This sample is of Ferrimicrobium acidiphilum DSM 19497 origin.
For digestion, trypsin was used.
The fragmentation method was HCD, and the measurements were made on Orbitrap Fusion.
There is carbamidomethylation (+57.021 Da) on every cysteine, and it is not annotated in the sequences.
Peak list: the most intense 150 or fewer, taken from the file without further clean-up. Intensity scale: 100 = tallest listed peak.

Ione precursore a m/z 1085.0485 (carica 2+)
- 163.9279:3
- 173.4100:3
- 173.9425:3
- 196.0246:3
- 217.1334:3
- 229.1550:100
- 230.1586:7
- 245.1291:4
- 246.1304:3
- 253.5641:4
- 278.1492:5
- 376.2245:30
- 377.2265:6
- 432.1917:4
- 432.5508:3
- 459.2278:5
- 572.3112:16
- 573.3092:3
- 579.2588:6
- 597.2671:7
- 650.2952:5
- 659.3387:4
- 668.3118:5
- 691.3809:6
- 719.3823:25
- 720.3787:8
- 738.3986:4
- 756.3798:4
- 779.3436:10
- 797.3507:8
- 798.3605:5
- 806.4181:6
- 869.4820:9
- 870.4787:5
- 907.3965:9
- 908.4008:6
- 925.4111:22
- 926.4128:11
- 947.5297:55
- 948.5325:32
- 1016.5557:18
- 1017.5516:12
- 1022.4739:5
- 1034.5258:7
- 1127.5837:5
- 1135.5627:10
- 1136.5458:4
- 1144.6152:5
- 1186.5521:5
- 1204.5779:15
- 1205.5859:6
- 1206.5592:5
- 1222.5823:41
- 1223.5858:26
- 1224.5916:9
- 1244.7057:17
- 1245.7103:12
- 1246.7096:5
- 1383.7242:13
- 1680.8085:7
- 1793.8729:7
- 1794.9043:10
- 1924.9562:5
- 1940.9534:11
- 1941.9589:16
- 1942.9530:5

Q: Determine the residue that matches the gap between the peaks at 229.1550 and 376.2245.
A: Delta = 147.0695; match: phenylalanine (F) (residue mass 147.0684).

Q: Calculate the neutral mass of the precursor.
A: The value is 2168.082 Da, the product of (m/z − 1.00728) and 2.

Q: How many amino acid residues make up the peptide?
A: 20 amino acid residues.

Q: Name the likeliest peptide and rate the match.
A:
* GGTAYFAEQPLSPPTYIFPL (confidence 0.99)

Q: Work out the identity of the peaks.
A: 217.1334 = int. FP-CO, 229.1550 = y2, 230.1586 = y2 13C, 245.1291 = int. FP, 376.2245 = y3, 377.2265 = y3 13C, 432.1917 = b5-H2O, 459.2278 = int. PPTY, 572.3112 = int. PPTYI, 573.3092 = int. PPTYI 13C, 579.2588 = b6-H2O, 597.2671 = b6, 650.2952 = b7-H2O, 668.3118 = b7, 719.3823 = int. PPTYIF, 779.3436 = b8-H2O, 797.3507 = b8, 798.3605 = b8 13C, 907.3965 = b9-H2O, 908.4008 = b9-H2O 13C, 925.4111 = b9, 926.4128 = b9 13C, 947.5297 = y8, 948.5325 = y8 13C, 1016.5557 = y9-H2O, 1017.5516 = y9-H2O 13C, 1022.4739 = b10, 1135.5627 = b11, 1204.5779 = b12-H2O, 1205.5859 = b12-H2O 13C, 1222.5823 = b12, 1223.5858 = b12 13C, 1224.5916 = b12 13C2, 1244.7057 = y11, 1245.7103 = y11 13C, 1246.7096 = y11 13C2, 1680.8085 = b16, 1793.8729 = b17, 1940.9534 = b18, 1941.9589 = b18 13C, 1942.9530 = b18 13C2